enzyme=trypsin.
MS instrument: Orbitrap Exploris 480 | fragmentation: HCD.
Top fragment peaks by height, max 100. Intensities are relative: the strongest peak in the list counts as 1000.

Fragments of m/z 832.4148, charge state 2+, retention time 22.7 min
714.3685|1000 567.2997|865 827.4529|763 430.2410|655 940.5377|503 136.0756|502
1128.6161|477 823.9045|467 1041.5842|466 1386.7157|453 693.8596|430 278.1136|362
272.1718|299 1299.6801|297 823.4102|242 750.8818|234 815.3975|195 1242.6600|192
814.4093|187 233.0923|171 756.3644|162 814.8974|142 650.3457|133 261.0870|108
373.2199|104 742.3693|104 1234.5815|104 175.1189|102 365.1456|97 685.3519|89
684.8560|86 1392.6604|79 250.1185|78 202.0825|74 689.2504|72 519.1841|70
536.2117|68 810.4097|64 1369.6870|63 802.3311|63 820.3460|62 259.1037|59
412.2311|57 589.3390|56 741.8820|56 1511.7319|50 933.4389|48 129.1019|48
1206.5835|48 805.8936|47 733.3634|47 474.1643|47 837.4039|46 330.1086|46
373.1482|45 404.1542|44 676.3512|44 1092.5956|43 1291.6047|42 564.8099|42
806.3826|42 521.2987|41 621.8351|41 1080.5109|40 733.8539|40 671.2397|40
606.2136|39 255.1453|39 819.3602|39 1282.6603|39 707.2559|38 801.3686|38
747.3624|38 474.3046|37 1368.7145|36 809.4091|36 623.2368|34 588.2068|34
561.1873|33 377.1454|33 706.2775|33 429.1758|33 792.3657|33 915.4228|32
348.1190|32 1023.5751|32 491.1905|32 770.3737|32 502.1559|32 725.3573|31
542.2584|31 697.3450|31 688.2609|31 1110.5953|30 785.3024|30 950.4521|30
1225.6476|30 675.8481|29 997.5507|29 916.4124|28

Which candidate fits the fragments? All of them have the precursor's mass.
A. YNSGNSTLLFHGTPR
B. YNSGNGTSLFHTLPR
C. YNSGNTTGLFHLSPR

Choice A (YNSGNSTLLFHGTPR).

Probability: 99%
Explained peaks:
  136.0756 immonium Y
  175.1189 y1
  202.0825 int NS
  250.1185 a2
  255.1453 y2-NH3
  259.1037 int NSG
  261.0870 b2-NH3
  272.1718 y2
  278.1136 b2
  348.1190 b3-NH3
  365.1456 b3
  373.1482 int NSGN
  373.2199 y3
  404.1542 b4-H2O
  412.2311 y4-H2O
  430.2410 y4
  519.1841 b5-NH3
  521.2987 y9++
  536.2117 b5
  564.8099 y10++
  567.2997 y5
  606.2136 b6-NH3
  621.8351 y11++
  623.2368 b6
  650.3457 y12++
  684.8560 y13-H2O++
  685.3519 y13-NH3++
  693.8596 y13++
  697.3450 y6-NH3
  706.2775 b7-H2O
  714.3685 y6
  741.8820 y14-H2O++
  742.3693 y14-NH3++
  750.8818 y14++
  819.3602 b8-H2O
  820.3460 b8-NH3
  823.4102 precursor-H2O++
  823.9045 precursor-NH3++
  827.4529 y7
  933.4389 b9-NH3
  940.5377 y8
  950.4521 b9
  1023.5751 y9-H2O
  1041.5842 y9
  1128.6161 y10
  1206.5835 a11
  1234.5815 b11
  1242.6600 y11
  1282.6603 y12-NH3
  1291.6047 b12
  1299.6801 y12
  1368.7145 y13-H2O
  1369.6870 y13-NH3
  1386.7157 y13
  1392.6604 b13